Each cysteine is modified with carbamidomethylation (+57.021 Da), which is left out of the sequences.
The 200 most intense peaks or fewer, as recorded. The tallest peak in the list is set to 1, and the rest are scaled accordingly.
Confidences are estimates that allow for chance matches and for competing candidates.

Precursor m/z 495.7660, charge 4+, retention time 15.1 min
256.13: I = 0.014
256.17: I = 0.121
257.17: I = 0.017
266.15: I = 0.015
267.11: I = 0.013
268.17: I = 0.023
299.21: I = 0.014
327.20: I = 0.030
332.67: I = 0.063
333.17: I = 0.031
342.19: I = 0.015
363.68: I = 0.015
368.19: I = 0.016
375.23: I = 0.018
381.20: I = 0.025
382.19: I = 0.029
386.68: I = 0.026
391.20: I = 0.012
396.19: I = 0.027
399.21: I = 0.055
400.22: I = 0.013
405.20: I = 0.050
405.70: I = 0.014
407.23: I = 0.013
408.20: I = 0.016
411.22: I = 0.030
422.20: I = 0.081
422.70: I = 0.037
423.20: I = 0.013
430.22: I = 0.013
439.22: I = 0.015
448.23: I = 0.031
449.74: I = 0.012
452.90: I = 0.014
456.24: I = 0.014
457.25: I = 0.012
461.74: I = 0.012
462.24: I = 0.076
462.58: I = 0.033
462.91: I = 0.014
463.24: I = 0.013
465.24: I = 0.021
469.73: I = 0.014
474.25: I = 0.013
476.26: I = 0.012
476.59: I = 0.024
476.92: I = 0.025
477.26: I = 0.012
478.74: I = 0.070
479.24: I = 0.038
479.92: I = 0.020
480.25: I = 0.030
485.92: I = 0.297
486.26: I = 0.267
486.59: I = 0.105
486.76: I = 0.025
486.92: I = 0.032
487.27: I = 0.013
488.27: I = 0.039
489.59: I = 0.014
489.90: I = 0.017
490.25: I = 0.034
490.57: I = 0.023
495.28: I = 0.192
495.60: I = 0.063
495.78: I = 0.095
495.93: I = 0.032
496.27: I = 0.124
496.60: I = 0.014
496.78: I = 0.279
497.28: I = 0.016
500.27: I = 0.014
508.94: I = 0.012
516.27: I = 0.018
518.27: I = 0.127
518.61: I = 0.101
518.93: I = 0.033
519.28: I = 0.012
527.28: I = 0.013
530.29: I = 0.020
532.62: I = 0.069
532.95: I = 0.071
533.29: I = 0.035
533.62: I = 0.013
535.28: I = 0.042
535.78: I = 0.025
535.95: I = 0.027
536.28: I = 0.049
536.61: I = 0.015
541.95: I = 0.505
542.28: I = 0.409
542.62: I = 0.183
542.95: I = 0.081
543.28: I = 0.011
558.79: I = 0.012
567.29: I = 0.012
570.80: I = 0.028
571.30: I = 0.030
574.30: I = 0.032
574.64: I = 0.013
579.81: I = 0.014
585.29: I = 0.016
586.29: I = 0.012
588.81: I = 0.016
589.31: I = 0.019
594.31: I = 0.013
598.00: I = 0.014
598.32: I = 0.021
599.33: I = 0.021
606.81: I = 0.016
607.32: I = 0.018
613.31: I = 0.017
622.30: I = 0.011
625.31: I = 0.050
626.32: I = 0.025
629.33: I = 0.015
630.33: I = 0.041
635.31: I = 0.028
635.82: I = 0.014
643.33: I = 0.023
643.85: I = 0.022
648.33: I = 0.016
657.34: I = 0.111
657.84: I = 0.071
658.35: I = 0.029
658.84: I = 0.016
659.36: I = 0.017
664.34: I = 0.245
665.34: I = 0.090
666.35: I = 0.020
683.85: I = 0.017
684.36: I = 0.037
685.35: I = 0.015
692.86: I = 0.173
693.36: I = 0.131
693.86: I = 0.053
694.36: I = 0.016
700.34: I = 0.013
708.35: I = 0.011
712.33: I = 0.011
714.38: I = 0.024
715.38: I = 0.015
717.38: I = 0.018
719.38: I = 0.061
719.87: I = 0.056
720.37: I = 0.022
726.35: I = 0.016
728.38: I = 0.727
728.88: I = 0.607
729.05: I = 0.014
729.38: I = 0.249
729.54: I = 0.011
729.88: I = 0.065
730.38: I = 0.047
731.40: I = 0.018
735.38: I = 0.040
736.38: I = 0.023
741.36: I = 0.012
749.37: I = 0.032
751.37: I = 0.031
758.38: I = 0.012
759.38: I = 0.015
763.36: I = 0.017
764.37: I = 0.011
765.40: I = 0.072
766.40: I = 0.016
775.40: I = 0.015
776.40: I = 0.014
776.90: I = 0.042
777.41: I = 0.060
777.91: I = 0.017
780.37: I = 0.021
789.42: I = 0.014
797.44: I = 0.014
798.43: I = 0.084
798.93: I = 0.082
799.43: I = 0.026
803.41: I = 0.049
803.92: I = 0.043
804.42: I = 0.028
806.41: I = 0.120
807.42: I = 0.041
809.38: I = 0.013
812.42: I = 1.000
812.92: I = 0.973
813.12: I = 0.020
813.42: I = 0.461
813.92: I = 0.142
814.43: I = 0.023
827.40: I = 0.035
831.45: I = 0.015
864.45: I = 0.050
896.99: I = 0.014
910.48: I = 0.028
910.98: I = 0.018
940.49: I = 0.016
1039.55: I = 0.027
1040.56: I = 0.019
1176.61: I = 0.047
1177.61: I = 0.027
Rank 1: RGQGPETTIVHHAAPAPVAA
Estimated confidence: 0.99
Modified residues: none
Monoisotopic mass: 1979.0337 Da
Explained intensity: 63%
Cleavages seen: 15 of 19
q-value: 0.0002
Peptide ends: one end was not made by the enzyme
Matched peaks: b_3 = 342.19, b_4 = 399.21, b_6 = 625.31, b_7 = 726.35, b_7^2 = 363.68, b_8 = 827.40, b_9 = 940.49, b_10 = 1039.55, b_11 = 1176.61, b_11^2 = 588.81, b_12^2 = 657.34, b_13^2 = 692.86, b_13^3 = 462.24, b_14^2 = 728.38, b_14^3 = 485.92, b_15^2 = 776.90, b_15^3 = 518.27, b_16^2 = 812.42, b_16^3 = 541.95, b_17^3 = 574.30, b_18^2 = 910.48, b_18^3 = 607.32, b_4-H2O = 381.20, b_8-H2O = 809.38, b_8-H2O^2 = 405.20, b_9-H2O^2 = 461.74, b_12-H2O^2 = 648.33, b_13-H2O^2 = 683.85, b_14-H2O^2 = 719.38, b_14-NH3^2 = 719.87, b_16-H2O^2 = 803.41, PAP internal = 266.15, APV internal = 268.17, PETTI internal = 542.28, b_4 iso1 = 400.22, b_8-H2O^2 iso1 = 405.70, b_13^3 iso1 = 462.58, b_13^3 iso2 = 462.91, b_13^3 iso3 = 463.24, b_14^3 iso1 = 486.26, b_14^3 iso2 = 486.59, b_15^3 iso1 = 518.61, PETTI internal iso1 = 543.28, b_17^3 iso1 = 574.64, b_11^2 iso1 = 589.31, b_12^2 iso1 = 657.84, b_12^2 iso2 = 658.35, b_13^2 iso1 = 693.36, b_13^2 iso2 = 693.86, b_13^2 iso3 = 694.36, b_14-NH3^2 iso1 = 720.37, b_14^2 iso1 = 728.88, b_14^2 iso2 = 729.38, b_14^2 iso3 = 729.88, b_15^2 iso1 = 777.41, b_15^2 iso2 = 777.91, b_16-H2O^2 iso1 = 803.92, b_16-H2O^2 iso2 = 804.42, b_16^2 iso1 = 812.92, b_16^2 iso2 = 813.42, b_16^2 iso3 = 813.92, b_18^2 iso1 = 910.98, b_10 iso1 = 1040.56, b_11 iso1 = 1177.61

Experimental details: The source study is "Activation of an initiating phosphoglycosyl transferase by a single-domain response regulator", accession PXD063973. In terms of species, the sample is from Myxococcus xanthus DK 1622. The peptides result from digestion with trypsin. Data were collected with HCD fragmentation on Orbitrap Exploris 480.